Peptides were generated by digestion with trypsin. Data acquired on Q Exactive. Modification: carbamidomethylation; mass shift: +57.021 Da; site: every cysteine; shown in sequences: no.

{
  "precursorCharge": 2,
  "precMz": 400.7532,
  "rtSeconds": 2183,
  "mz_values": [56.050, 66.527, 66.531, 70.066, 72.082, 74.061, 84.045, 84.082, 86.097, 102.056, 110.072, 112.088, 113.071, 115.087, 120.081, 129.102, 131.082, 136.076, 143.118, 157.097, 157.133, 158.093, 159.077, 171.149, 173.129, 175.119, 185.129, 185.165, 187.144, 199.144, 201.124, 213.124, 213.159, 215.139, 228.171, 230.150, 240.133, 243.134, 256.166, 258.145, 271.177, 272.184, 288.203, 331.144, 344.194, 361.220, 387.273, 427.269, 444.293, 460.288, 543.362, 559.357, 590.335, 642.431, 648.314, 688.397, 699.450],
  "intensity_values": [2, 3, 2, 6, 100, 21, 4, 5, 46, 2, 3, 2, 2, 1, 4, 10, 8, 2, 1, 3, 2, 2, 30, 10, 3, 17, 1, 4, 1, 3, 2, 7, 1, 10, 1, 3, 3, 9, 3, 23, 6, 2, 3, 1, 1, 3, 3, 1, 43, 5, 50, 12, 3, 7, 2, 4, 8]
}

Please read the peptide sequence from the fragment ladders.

Precursor m/z 400.7532, charge 2+, neutral mass 799.492 Da.

From a start of water plus a proton (19.018), the y ions read from the C-terminal end:
y1 175.119: +156.101 = R
y2 288.203: +113.084 = L/I
y3 387.273: +99.070 = V
y4 444.293: +57.020 = G
y5 543.362: +99.069 = V
y6 642.431: +99.069 = V
y7 699.450: +57.019 = G
Spacing between the final y ion and MH+: 101.05 = T

b ladder (N-terminus first), start = proton (1.007):
b2 159.077: +158.070 = a mass that would fit A + S, or G + T
b3 258.145: +99.068 = V

The peptide matched here is TGVVGVIR; its mass is calculated as 799.492 Da. Telling L from I takes more than these masses.

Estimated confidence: high
Assignments:
72.082 V immonium
74.061 a1+
86.097 L/I immonium
112.088 R-NH3 immonium
129.102 int. GV-CO
131.082 a2+
157.097 int. GV
158.093 y1-NH3+
159.077 b2+
171.149 int. VV-CO
175.119 y1+
185.165 int. VI-CO
199.144 int. VV
213.159 int. VI
230.150 a3+
240.133 b3-H2O+
256.166 int. GVV
258.145 b3+
271.177 y2-NH3+
272.184 y5++
288.203 y2+
387.273 y3+
427.269 y4-NH3+
444.293 y4+
543.362 y5+
642.431 y6+
699.450 y7+
Another precursor seems to contribute: LEVVSVR/2 at m/z 401.25, with b2+ 243.134, y3+ 361.220, y4+ 460.288, y5+ 559.357, y6+ 688.397